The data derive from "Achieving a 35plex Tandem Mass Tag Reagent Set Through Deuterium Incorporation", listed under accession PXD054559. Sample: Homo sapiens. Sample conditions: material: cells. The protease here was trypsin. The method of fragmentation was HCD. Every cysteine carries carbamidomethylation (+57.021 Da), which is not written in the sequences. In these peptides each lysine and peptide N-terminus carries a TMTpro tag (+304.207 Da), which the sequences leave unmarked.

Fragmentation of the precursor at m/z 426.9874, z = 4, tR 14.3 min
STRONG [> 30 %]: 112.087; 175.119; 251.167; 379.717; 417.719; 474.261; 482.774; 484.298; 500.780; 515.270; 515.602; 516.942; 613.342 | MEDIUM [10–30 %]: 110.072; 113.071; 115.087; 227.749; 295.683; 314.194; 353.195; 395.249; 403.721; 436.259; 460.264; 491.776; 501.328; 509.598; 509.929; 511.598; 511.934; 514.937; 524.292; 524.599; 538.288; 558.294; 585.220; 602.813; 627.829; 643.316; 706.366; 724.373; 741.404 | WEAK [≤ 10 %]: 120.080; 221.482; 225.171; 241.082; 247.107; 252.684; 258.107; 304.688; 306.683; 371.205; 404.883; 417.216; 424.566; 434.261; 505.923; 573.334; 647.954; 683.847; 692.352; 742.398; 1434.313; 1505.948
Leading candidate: ERDELQEGLRR
Match confidence: confident
Alternatives: none
Elemental formula: C64[13C]7H122N22[15N]2O24
Calculated monoisotopic mass: 1703.9239 Da
Error: -2.0 ppm
Share of listed intensity explained: 53%
Bonds covered: 8 of 10
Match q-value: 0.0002
Taxon: Homo sapiens
Residues whose order the peaks leave open: G8-R10
Peak identities:
112.087: imm(R-NH3)
175.119: y1
251.167: y4²⁺
258.107: internal QE
295.683: b2²⁺
306.683: y5-H2O²⁺
314.194: y2-NH3
353.195: b3²⁺
371.205: y6-NH3²⁺
379.717: y6²⁺
417.719: b4²⁺
424.566: y10³⁺
434.261: b1
436.259: y7²⁺
474.261: b5²⁺
484.298: y4-NH3
491.776: y8-H2O²⁺
500.780: y8²⁺
501.328: y4
538.288: b6²⁺
558.294: y9²⁺
573.334: b2-NH3
602.813: b7²⁺
613.342: y5-NH3
627.829: y10-NH3²⁺
741.404: y6-NH3